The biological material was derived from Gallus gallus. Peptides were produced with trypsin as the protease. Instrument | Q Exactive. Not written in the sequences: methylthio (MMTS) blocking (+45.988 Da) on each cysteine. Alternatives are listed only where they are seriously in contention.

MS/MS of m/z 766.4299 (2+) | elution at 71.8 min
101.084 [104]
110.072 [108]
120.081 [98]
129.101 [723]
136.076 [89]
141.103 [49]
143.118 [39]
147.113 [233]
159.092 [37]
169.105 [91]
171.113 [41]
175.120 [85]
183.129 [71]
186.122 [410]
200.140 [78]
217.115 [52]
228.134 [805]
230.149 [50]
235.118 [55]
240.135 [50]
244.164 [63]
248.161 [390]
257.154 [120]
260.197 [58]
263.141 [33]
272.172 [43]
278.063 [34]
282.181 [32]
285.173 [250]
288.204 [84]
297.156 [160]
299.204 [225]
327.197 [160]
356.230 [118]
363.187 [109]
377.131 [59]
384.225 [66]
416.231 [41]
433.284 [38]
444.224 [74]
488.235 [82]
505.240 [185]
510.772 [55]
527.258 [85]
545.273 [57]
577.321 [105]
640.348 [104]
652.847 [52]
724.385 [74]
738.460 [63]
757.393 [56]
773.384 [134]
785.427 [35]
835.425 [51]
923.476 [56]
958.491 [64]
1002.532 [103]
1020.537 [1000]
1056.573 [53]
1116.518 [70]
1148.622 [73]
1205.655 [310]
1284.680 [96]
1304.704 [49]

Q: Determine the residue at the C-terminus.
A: The residue is lysine (K).

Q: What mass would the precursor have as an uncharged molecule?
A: Multiplying (m/z − 1.00728) by 2 gives a neutral mass of 1530.845 Da.

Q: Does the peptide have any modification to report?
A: Modifications to report: none.

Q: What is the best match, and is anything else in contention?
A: GGLVGKPAQFTIDTK (99%)

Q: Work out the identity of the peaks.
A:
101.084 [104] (none)
110.072 [108] (none)
120.081 [98] (immonium F)
129.101 [723] (y1-H2O)
136.076 [89] (none)
141.103 [49] (none)
143.118 [39] (int GL-CO)
147.113 [233] (y1)
159.092 [37] (none)
169.105 [91] (none)
171.113 [41] (int GL)
175.120 [85] (none)
183.129 [71] (none)
186.122 [410] (int GK)
200.140 [78] (a3)
217.115 [52] (none)
228.134 [805] (b3)
230.149 [50] (y2-H2O)
235.118 [55] (none)
240.135 [50] (none)
244.164 [63] (none)
248.161 [390] (y2)
257.154 [120] (none)
260.197 [58] (none)
263.141 [33] (none)
272.172 [43] (none)
278.063 [34] (none)
282.181 [32] (none)
285.173 [250] (none)
288.204 [84] (none)
297.156 [160] (int PAQ)
299.204 [225] (none)
327.197 [160] (b4)
356.230 [118] (a5)
363.187 [109] (y3)
377.131 [59] (none)
384.225 [66] (b5)
416.231 [41] (none)
433.284 [38] (none)
444.224 [74] (int PAQF)
488.235 [82] (none)
505.240 [185] (none)
510.772 [55] (y9++)
527.258 [85] (none)
545.273 [57] (int PAQFT)
577.321 [105] (y5)
640.348 [104] (none)
652.847 [52] (none)
724.385 [74] (y6)
738.460 [63] (none)
757.393 [56] (none)
773.384 [134] (none)
785.427 [35] (none)
835.425 [51] (y7-NH3)
923.476 [56] (y8)
958.491 [64] (none)
1002.532 [103] (y9-H2O)
1020.537 [1000] (y9)
1056.573 [53] (b11)
1116.518 [70] (none)
1148.622 [73] (y10)
1205.655 [310] (y11)
1284.680 [96] (b13)
1304.704 [49] (y12)

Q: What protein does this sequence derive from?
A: Filamin B (FLNB, A0A1D5NYG3), residues 1071 to 1085.